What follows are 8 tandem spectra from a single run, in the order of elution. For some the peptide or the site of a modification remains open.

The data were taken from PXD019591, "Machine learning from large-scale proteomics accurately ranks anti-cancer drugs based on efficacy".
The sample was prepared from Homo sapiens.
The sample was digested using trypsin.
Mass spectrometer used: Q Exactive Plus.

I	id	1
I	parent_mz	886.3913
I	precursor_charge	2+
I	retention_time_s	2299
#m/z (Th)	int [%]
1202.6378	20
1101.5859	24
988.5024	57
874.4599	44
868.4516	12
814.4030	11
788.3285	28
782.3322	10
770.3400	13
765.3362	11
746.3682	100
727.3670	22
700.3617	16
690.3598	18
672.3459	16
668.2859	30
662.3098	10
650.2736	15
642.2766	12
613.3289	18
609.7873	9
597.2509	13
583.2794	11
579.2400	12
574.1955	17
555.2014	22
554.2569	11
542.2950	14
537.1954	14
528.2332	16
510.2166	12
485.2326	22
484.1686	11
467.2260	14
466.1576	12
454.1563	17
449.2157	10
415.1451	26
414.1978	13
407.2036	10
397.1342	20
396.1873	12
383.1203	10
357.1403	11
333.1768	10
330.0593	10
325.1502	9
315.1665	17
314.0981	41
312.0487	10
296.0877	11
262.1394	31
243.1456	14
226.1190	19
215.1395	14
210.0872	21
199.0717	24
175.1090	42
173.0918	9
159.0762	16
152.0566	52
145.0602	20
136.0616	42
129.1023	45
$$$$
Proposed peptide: ASS(ph)EDTLNKPGSTAASGV (85%); or AS(ph)SEDTLNKPGSTAASGV (10%)
Localization is not certain.
Identified fragments for the first candidate: y2+ = 175.1090, y3+ = 262.1394, y4+ = 333.1768, y9+ = 746.3682, y10+ = 874.4599, y11+ = 988.5024, y12+ = 1101.5859, y13+ = 1202.6378, b2+ = 159.0762, y4-H2O+ = 315.1665, y12-H2O++ = 542.2950, b4-H3PO4+ = 357.1403, int. PGSTA = 414.1978, int. PGSTAA = 485.2326

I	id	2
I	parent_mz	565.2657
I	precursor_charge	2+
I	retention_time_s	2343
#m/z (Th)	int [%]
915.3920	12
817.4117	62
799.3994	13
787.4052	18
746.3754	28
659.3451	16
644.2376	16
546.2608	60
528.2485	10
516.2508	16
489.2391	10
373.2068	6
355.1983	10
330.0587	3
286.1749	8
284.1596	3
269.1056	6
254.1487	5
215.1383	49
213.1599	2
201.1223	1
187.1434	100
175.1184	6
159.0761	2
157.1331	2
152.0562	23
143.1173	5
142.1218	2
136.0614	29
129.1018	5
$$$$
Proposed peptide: TLASLGGTSS(ph)R (40%); or TLASLGGTS(ph)SR (35%); or TLASLGGT(ph)SSR (20%)
Localization is not certain.
Identified fragments for the first candidate: y1+ = 175.1184, y6+ = 644.2376, y9+ = 915.3920, b2+ = 215.1383, b3+ = 286.1749, b4+ = 373.2068, y5-H3PO4+ = 489.2391, y6-H3PO4+ = 546.2608, y7-H3PO4+ = 659.3451, y8-H3PO4+ = 746.3754, y9-H3PO4+ = 817.4117, b4-H2O+ = 355.1983, a2+ = 187.1434, int. AS = 159.0761, int. SL = 201.1223

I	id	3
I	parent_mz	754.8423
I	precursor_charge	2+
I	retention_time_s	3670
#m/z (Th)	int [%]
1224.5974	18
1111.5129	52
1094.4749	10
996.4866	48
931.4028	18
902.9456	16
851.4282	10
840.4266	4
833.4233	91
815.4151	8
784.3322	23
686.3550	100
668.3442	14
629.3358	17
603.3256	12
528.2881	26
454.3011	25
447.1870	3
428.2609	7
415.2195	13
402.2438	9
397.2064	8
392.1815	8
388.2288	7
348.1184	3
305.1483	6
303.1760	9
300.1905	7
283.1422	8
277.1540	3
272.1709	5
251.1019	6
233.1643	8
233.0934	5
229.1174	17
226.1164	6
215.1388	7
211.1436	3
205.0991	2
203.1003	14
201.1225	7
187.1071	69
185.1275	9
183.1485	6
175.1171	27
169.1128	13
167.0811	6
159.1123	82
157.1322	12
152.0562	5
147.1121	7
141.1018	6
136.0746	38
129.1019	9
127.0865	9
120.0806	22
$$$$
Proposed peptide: SVLDYFGTGS(ph)VQR (95%)
Identified fragments: y1+ = 175.1171, y2+ = 303.1760, y3+ = 402.2438, y7+ = 784.3322, y8+ = 931.4028, y9+ = 1094.4749, b2+ = 187.1071, b3+ = 300.1905, b4+ = 415.2195, y5-H3PO4+ = 528.2881, y6-H3PO4+ = 629.3358, y7-H3PO4+ = 686.3550, y8-H3PO4+ = 833.4233, y9-H3PO4+ = 996.4866, y10-H3PO4+ = 1111.5129, y11-H3PO4+ = 1224.5974, b4-H2O+ = 397.2064, a2+ = 159.1123, int. LD-CO = 201.1225, int. LD = 229.1174, int. LDY = 392.1815, imm. F = 120.0806, imm. Y = 136.0746

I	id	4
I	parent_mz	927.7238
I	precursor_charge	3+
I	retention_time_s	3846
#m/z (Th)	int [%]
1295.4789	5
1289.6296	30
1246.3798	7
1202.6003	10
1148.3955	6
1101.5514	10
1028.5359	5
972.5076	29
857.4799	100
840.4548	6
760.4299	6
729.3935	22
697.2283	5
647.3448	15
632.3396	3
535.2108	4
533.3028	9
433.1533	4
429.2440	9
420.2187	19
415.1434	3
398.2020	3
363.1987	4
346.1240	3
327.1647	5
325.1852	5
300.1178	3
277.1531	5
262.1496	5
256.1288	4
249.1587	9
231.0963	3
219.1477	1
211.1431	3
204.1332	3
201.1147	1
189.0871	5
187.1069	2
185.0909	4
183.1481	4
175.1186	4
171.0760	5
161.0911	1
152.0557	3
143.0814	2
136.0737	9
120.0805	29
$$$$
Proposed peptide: LYNDDS(ph)DNDNFVSTEDPLNLGTSR (99%)
Identified fragments: y1+ = 175.1186, y2+ = 262.1496, y3+ = 363.1987, y4+ = 420.2187, y5+ = 533.3028, y6+ = 647.3448, y7+ = 760.4299, y8+ = 857.4799, y8++ = 429.2440, y9+ = 972.5076, y10+ = 1101.5514, y11+ = 1202.6003, y12+ = 1289.6296, b2+ = 277.1531, b10+ = 1246.3798, y8-NH3+ = 840.4548, b11-H3PO4+ = 1295.4789, a2+ = 249.1587, int. ST-CO = 161.0911, int. ST-H2O = 171.0760, int. PL-CO = 183.1481, int. VS = 187.1069, int. ST = 189.0871, int. PL = 211.1431, int. TE = 231.0963, int. PLN = 325.1852, int. TED = 346.1240, int. STED = 433.1533, imm. F = 120.0805, imm. Y = 136.0737

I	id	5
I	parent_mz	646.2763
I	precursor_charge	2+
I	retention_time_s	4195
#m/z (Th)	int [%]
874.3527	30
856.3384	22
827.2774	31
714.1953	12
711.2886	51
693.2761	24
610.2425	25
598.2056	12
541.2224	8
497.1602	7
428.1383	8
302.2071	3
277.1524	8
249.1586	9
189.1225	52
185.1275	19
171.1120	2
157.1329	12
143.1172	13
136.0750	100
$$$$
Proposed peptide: TSS(ph)EDNLYLAV (35%); or TS(ph)SEDNLYLAV (30%); or T(ph)SSEDNLYLAV (10%); or something else (25%)
Localization is not certain.
Identified fragments for the first candidate: y2+ = 189.1225, y3+ = 302.2071, b6+ = 714.1953, b7+ = 827.2774, y2-H2O+ = 171.1120, int. LA-CO = 157.1329, int. LA = 185.1275, int. LY-CO = 249.1586, int. LY = 277.1524, imm. Y = 136.0750

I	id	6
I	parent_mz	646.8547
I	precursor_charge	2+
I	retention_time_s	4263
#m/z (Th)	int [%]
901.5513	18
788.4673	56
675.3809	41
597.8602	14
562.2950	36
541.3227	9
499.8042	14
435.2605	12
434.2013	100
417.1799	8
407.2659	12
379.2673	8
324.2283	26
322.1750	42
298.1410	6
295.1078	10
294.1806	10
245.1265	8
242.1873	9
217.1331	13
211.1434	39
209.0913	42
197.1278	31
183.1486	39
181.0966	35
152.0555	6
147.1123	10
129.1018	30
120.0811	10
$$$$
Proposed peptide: LT(ph)PLILKPFGN (99%)
Identified fragments: y4+ = 434.2013, y5+ = 562.2950, y6+ = 675.3809, y7+ = 788.4673, y8+ = 901.5513, y9++ = 499.8042, b2+ = 295.1078, y4-NH3+ = 417.1799, y10-H3PO4++ = 541.3227, b2-H3PO4+ = 197.1278, b3-H3PO4+ = 294.1806, b4-H3PO4+ = 407.2659, parent-H3PO4++ = 597.8602, int. PL-CO = 183.1486, int. PL = 211.1434, int. PF-CO = 217.1331, int. LK = 242.1873, int. PF = 245.1265, int. PLI = 324.2283, imm. F = 120.0811

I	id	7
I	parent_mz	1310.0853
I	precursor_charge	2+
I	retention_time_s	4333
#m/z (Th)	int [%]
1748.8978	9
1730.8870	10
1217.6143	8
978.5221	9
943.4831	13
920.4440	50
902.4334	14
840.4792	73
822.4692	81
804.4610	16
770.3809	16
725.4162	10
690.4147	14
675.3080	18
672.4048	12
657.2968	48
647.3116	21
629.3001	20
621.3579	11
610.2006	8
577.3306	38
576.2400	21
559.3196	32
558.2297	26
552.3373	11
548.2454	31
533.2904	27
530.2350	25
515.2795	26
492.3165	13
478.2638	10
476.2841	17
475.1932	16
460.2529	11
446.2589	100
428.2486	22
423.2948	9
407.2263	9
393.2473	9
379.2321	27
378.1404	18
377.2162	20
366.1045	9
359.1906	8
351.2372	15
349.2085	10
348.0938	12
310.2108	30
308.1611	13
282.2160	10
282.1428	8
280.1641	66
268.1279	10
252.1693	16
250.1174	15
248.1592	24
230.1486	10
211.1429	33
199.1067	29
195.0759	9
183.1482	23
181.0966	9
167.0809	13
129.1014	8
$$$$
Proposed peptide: TPS(ph)PLVLEGTIEQSS(ph)PPLS(ph)PTTK (60%); or TPS(ph)PLVLEGTIEQS(ph)SPPLS(ph)PTTK (15%); or TPS(ph)PLVLEGT(ph)IEQSSPPLS(ph)PTTK (10%); or T(ph)PSPLVLEGTIEQSS(ph)PPLS(ph)PTTK (5%)
Localization is not certain.
Identified fragments for the first candidate: y2+ = 248.1592, y3+ = 349.2085, y4+ = 446.2589, y8+ = 920.4440, b2+ = 199.1067, b3+ = 366.1045, b5+ = 576.2400, b6+ = 675.3080, y1-H2O+ = 129.1014, y2-H2O+ = 230.1486, y4-H2O+ = 428.2486, y5-H3PO4+ = 515.2795, y7-H3PO4+ = 725.4162, y8-H3PO4+ = 822.4692, y8-H2O+ = 902.4334, b2-H2O+ = 181.0966, b3-H3PO4+ = 268.1279, b3-H2O+ = 348.0938, b5-H3PO4+ = 478.2638, b5-H2O+ = 558.2297, b6-H3PO4+ = 577.3306, b6-H2O+ = 657.2968, b7-H3PO4+ = 690.4147, b7-H2O+ = 770.3809, a5+ = 548.2454, a6+ = 647.3116, int. PL-CO = 183.1482, int. PL = 211.1429, int. PLV = 310.2108, int. S(ph)PL = 378.1404, int. PLVL = 423.2948, int. PS(ph)PL = 475.1932, int. PLVLE = 552.3373

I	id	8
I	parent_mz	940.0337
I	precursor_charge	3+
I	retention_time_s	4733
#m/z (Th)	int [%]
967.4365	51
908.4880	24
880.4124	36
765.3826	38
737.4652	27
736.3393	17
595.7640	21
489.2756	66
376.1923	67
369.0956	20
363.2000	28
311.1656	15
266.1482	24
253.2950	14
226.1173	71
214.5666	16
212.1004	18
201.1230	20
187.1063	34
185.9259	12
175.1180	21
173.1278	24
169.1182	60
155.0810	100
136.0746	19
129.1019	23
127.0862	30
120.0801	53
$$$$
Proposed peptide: GPVPGDLS(ph)QTS(ph)EDQS(ph)LSDFEISNR (45%); or GPVPGDLS(ph)QT(ph)SEDQS(ph)LSDFEISNR (20%); or GPVPGDLSQT(ph)S(ph)EDQS(ph)LSDFEISNR (15%); or something else (20%)
Localization is not certain.
Identified fragments for the first candidate: y1+ = 175.1180, y3+ = 376.1923, y4+ = 489.2756, y6+ = 765.3826, y7+ = 880.4124, y8+ = 967.4365, b2+ = 155.0810, a2+ = 127.0862, int. LS-CO = 173.1278, int. LS = 201.1230, imm. F = 120.0801